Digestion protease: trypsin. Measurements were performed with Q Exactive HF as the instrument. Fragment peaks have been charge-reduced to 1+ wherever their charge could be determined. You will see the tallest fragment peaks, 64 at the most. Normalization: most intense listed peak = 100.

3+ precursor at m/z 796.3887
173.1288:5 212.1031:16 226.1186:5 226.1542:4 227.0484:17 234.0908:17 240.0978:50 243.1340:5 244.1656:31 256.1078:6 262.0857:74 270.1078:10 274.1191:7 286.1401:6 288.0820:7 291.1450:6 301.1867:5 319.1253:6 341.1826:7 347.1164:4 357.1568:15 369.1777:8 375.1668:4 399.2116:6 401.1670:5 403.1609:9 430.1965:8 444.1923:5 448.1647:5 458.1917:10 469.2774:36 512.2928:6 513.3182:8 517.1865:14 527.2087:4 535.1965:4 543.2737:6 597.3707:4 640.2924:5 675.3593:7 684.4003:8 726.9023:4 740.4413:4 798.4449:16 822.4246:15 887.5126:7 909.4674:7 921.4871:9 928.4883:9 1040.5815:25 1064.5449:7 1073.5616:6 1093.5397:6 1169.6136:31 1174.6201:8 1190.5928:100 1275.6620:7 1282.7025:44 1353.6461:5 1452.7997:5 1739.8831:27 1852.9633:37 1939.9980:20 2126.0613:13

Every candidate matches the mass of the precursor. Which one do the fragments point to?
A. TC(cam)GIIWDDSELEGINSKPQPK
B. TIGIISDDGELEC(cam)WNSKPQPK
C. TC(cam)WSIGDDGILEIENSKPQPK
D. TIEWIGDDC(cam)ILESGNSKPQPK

C (TC(cam)WSIGDDGILEIENSKPQPK). Series b and y, matched ions: 7 for A, 5 for B, 17 for C and 5 for D.

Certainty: 0.99
Peak annotations: internal PQ (226.1186) | y2-H2O (226.1542) | a2 (234.0908) | internal LE (243.1340) | y2 (244.1656) | internal WS-H2O (256.1078) | b2 (262.0857) | internal WS (274.1191) | internal IGD (286.1401) | internal GDD (288.0820) | internal C(cam)W (347.1164) | internal IGDD (401.1670) | b3 (448.1647) | y4 (469.2774) | b4-H2O (517.1865) | b4 (535.1965) | y5 (597.3707) | y6 (684.4003) | y13++ (726.9023) | y7 (798.4449) | y9 (1040.5815) | y10 (1169.6136) | y11 (1282.7025) | y13 (1452.7997) | y16 (1739.8831) | y17 (1852.9633) | y18 (1939.9980) | y19 (2126.0613)